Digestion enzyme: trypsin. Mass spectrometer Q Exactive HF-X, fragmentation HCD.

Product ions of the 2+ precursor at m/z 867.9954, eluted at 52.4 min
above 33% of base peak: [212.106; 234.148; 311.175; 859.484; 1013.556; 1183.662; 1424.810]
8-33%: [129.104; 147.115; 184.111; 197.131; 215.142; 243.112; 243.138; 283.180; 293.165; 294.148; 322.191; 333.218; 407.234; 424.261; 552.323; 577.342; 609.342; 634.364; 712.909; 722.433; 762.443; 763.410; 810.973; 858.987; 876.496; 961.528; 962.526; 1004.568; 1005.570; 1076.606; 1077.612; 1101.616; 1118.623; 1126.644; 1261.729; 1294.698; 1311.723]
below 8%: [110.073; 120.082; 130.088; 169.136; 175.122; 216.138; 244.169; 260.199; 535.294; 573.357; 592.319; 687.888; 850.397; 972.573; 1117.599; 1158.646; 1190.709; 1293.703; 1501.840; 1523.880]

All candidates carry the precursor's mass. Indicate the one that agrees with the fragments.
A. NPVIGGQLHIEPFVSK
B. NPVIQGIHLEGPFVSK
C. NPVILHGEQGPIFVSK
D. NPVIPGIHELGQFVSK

B
Matched b and y ions by option: 15 for A, 27 for B, 13 for C and 13 for D.

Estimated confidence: 0.99
Peaks accounted for: 110.073 = H immonium, 120.082 = F immonium, 129.104 = y1-H2O, 130.088 = y1-NH3, 147.115 = y1, 169.136 = PV-CO internal, 184.111 = a2, 197.131 = PV internal, 212.106 = b2, 215.142 = LE-CO internal, 216.138 = y2-H2O, 234.148 = y2, 243.138 = LE internal, 283.180 = a3, 293.165 = b3-H2O, 294.148 = b3-NH3, 311.175 = b3, 333.218 = y3, 407.234 = b4-NH3, 424.261 = b4, 535.294 = b5-NH3, 552.323 = b5, 577.342 = y5, 592.319 = b6-NH3, 609.342 = b6, 634.364 = y6, 712.909 = y13²⁺, 722.433 = b7, 762.443 = y14²⁺, 763.410 = y7, 810.973 = y15²⁺, 858.987 = p-H2O²⁺, 859.484 = b8, 876.496 = y8, 972.573 = b9, 1013.556 = y9, 1101.616 = b10, 1126.644 = y10, 1158.646 = b11, 1183.662 = y11, 1293.703 = y12-H2O, 1294.698 = y12-NH3, 1311.723 = y12, 1424.810 = y13, 1501.840 = b14, 1523.880 = y14